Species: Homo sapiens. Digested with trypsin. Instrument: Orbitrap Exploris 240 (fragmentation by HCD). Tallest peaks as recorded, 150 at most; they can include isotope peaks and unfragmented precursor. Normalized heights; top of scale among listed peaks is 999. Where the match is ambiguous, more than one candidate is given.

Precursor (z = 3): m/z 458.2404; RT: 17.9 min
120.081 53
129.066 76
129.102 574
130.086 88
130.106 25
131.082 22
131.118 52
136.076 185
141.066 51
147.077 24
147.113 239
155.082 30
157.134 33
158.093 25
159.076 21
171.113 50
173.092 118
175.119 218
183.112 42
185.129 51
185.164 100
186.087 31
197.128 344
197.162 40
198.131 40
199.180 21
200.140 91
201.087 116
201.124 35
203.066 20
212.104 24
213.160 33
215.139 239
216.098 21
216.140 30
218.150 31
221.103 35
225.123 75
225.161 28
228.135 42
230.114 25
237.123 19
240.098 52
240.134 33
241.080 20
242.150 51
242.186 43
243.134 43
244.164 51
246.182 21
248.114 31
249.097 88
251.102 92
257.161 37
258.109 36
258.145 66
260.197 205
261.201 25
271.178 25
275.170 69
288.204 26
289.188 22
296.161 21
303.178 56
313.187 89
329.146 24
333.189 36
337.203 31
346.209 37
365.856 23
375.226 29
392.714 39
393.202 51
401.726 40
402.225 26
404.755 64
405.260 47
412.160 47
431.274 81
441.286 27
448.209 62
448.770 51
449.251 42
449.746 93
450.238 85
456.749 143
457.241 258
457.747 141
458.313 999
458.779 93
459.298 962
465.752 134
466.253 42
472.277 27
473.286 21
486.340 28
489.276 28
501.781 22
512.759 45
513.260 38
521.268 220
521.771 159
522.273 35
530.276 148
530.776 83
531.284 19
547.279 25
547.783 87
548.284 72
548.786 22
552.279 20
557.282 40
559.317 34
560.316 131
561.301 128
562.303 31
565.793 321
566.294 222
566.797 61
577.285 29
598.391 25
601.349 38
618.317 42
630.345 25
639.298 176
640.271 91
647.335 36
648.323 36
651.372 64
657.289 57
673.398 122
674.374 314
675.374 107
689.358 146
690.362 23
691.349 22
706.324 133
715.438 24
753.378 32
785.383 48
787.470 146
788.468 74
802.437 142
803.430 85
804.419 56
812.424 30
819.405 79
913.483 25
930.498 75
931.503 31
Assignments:
y(1)-NH3 158.093
y(1) 175.119
a(2) 215.139
a(2) isotope 216.140
b(2)-H2O 225.123
b(2) 243.134
b(3)-H2O 296.161
y(2) 303.178
int(AEQ) 329.146
y(5)²⁺ 337.203
y(6)-H2O²⁺ 392.714
y(6)²⁺ 401.726
y(6)²⁺ isotope 402.225
y(3) 431.274
y(7)²⁺ 465.752
y(7)²⁺ isotope 466.253
y(8)-H2O²⁺ 521.268
y(8)-H2O²⁺ isotope 521.771
y(8)-H2O²⁺ 2nd isotope 522.273
y(8)²⁺ 530.276
y(8)²⁺ isotope 530.776
y(9)-NH3²⁺ 557.282
y(4) 560.316
y(9)²⁺ 565.793
y(9)²⁺ isotope 566.294
y(9)²⁺ 2nd isotope 566.797
y(5) 673.398
y(6) 802.437
y(7)-NH3 913.483
y(7) 930.498
y(7) isotope 931.503
Peptide call: ELAEQELEKQR [near certain, 99%]
Modified residues: none
Elemental formula: C57H97N17O22
Monoisotopic mass: 1371.6994 Da
Error: -0.0 ppm
Backbone bonds with an ion: 9 of 10
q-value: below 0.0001
Protein's organism: Homo sapiens
Stretches of unproven order: E1-L2